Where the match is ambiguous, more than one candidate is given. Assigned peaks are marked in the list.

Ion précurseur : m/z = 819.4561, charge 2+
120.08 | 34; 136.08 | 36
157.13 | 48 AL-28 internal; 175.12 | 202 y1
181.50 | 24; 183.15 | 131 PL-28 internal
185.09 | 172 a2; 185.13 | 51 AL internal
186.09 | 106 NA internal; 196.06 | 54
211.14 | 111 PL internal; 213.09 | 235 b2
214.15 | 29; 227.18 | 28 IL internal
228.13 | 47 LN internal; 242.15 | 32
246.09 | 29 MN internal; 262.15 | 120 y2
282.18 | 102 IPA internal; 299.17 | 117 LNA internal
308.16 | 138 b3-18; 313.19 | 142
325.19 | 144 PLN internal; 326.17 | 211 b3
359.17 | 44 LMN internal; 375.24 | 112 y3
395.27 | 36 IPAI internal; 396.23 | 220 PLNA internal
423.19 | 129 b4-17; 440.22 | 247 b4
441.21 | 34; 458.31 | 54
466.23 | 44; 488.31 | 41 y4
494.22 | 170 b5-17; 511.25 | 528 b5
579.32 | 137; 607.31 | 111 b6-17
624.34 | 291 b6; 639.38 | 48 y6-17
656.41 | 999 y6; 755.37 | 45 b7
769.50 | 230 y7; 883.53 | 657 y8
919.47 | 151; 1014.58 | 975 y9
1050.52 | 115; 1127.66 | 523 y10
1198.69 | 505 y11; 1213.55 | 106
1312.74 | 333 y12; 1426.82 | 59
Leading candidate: DPLNALMNIPAILSR
Chance of being right: 0.99
Modifications: none; Calculated mass: 1636.8971 Da; Precursor error: +0.4 ppm; Matched intensity: 89%; Precursor neutral mass: 1636.898 Da; Residues the ladder does not order: D1-P2, P10-A11

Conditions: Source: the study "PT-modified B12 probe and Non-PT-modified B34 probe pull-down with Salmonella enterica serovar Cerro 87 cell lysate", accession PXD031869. The sample was obtained from Salmonella enterica subsp. enterica serovar Cerro. Peptides were produced with trypsin as the protease. Recorded on Q Exactive.